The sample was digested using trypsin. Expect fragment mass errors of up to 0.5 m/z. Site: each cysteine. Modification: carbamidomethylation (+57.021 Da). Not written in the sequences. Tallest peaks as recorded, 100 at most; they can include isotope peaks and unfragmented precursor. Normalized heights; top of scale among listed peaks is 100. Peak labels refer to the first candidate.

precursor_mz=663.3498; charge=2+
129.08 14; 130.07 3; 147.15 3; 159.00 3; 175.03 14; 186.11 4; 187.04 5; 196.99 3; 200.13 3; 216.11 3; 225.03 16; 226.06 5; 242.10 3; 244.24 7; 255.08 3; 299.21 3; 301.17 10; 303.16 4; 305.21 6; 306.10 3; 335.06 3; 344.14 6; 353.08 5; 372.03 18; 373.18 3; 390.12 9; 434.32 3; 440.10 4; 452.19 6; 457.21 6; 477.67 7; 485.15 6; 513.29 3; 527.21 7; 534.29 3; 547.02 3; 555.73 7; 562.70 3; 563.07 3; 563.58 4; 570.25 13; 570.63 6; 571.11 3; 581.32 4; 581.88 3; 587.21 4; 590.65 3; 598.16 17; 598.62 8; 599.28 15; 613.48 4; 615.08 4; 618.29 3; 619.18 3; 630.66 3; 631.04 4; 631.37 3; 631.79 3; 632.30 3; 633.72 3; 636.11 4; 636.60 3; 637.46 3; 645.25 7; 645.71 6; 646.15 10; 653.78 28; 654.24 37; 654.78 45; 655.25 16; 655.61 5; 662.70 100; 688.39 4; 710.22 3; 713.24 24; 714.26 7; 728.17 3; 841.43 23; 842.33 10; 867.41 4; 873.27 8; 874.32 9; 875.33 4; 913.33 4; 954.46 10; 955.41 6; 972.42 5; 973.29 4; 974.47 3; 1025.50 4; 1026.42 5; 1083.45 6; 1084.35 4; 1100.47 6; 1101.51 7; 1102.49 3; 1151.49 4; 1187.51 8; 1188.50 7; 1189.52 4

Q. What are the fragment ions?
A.
  175.03 y1+
  303.16 y2+
  390.12 y3+
  527.21 y4+
  598.16 y5+
  713.24 y6+
  841.43 y7+
  954.46 y8+
  477.67 y8++
  1025.50 y9+
  513.29 y9++
  570.25 y10++
  187.04 b2+
  301.17 b3+
  372.03 b4+
  485.15 b5+
  728.17 b7+
  1151.49 b11+
  710.22 b7-H2O+
  159.00 a2+
  344.14 a4+
  457.21 a5+
  654.24 p-H2O++
  714.26 y6+ M+1
  842.33 y7+ M+1
  955.41 y8+ M+1

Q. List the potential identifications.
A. GENALKDAHSKR (confident)

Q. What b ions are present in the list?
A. b2, b3, b4, b5, b7 and b11.